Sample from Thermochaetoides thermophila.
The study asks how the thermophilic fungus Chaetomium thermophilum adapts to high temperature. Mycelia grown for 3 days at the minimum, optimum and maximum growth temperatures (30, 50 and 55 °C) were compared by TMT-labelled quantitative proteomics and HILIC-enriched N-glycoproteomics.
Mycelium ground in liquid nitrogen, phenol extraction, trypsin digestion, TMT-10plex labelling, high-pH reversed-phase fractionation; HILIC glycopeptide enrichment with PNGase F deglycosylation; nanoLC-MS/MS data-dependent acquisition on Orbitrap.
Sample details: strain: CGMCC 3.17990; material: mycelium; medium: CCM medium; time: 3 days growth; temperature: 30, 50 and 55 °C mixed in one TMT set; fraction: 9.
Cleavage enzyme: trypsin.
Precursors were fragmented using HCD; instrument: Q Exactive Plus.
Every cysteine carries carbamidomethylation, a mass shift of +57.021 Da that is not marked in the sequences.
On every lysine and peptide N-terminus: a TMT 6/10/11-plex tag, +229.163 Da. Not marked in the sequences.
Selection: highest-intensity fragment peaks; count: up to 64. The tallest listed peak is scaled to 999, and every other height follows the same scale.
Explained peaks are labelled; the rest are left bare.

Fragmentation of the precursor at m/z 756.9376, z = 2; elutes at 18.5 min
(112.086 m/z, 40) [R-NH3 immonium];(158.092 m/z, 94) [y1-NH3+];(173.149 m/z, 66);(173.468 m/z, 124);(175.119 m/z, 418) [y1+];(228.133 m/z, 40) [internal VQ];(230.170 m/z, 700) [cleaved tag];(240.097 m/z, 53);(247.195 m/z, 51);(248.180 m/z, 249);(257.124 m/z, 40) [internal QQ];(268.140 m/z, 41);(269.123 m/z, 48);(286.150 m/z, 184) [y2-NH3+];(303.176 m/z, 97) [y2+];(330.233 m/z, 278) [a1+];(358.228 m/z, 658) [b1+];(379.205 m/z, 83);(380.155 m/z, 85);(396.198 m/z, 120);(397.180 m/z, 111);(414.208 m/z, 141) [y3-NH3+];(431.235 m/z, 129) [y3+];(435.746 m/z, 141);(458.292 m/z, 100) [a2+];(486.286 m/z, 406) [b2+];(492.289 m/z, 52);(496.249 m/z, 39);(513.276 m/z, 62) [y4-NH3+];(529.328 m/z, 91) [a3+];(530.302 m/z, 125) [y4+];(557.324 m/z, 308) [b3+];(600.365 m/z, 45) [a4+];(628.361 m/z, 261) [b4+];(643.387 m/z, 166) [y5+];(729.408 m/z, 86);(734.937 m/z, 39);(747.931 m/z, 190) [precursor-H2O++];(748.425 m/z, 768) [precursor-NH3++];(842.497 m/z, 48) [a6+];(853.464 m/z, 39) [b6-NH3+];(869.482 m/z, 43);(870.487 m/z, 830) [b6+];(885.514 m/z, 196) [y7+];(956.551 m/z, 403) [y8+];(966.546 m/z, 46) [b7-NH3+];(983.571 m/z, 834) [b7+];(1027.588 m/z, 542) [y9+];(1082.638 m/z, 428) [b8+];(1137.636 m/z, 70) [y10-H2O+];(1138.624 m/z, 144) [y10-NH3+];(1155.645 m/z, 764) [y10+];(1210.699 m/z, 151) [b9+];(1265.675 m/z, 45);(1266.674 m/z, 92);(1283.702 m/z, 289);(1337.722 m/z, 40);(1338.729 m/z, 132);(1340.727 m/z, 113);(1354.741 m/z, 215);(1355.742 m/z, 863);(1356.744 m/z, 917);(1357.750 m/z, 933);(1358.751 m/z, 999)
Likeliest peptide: QQAAELLVQQR, probability 99%
Monoisotopic mass: 1511.8623 Da | Mass error: -1.1 ppm | Share of listed intensity explained: 62% | From protein: MICOS complex subunit mic19 (CTHT_0012250, G0S140) | Neutral mass: 1511.861 Da | Stretches of unproven order: E5-L6